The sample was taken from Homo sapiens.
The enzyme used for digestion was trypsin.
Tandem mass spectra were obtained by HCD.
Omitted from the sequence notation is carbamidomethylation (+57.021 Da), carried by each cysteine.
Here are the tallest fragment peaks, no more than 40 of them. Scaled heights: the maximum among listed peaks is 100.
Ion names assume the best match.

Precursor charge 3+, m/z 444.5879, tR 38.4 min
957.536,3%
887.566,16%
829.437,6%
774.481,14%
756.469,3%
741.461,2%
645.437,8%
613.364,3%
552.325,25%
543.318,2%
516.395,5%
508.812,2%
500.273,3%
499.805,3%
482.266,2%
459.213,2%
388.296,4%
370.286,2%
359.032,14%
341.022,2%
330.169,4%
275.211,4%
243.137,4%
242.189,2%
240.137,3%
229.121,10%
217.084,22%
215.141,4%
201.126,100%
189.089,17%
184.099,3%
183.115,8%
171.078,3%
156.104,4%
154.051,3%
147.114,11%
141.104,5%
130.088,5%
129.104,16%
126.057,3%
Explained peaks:
* 201.126 = a2
* 552.325 = y9(2+)
* 217.084 = int(SE)
* 189.089 = int(SE-CO)
* 129.104 = y1-H2O
* 887.566 = y7
* 774.481 = y6
* 147.114 = y1
* 229.121 = b2
* 645.437 = y5
* 130.088 = y1-NH3
* 516.395 = y4
* 330.169 = int(LSE)
* 275.211 = y2
* 243.137 = int(EL)
* 388.296 = y3
* 215.141 = int(EL-CO)
* 756.469 = y6-H2O
* 499.805 = y8-H2O(2+)
* 459.213 = int(SELE)
* 543.318 = y9-H2O(2+)
* 508.812 = y8(2+)
* 242.189 = int(KL)
* 370.286 = y3-H2O
Interpretation: DLSELEEKLKK
Posterior probability: 0.99
Modifications: none; Calculated mass: 1330.7344 Da; Mass error: +5.6 ppm; Intensity explained: 81%; Bond coverage: 9 of 10; Source protein: Leucine carboxyl methyltransferase 1 (LCMT1, Q9UIC8); Measured neutral mass: 1330.742 Da; Residues the ladder does not order: D1-L2